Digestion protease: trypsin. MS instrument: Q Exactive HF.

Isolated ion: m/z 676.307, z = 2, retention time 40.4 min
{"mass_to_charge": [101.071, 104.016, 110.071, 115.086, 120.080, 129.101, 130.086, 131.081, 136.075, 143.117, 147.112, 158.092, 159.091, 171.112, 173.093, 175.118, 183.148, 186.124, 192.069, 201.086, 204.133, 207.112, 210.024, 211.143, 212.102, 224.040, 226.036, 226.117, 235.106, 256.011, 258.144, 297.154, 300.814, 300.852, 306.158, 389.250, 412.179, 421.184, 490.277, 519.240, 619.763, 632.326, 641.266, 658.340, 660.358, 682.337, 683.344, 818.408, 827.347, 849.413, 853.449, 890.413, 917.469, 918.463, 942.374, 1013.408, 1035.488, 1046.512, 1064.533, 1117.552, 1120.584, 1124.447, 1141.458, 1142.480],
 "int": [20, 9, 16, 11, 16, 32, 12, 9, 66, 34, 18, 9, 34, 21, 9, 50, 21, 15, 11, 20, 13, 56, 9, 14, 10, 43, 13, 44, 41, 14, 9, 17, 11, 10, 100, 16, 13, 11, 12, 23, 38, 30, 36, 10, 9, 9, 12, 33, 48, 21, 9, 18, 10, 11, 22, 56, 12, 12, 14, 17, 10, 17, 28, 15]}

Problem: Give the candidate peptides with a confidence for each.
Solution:
1. LPQADWGYDMR | firm, 99%

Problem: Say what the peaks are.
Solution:
101.071 → Imm-Q
136.075 → Imm-Y
158.092 → y(1)-NH3
159.091 → Imm-W
175.118 → y(1)
183.148 → a(2)
211.143 → b(2)
297.154 → int PQA
306.158 → y(2)
412.179 → int PQAD
421.184 → y(3)
619.763 → y(10)^2+
641.266 → y(5)
827.347 → y(6)
942.374 → y(7)
1013.408 → y(8)
1124.447 → y(9)-NH3
1141.458 → y(9)
Looks chimeric with: AYAEVWLDQEK, 2+, precursor 676.33. Ions: y(1) 147.112, b(2) 235.106, y(4) 519.240, y(5) 632.326, y(7) 917.469, y(8) 1046.512, y(9) 1117.552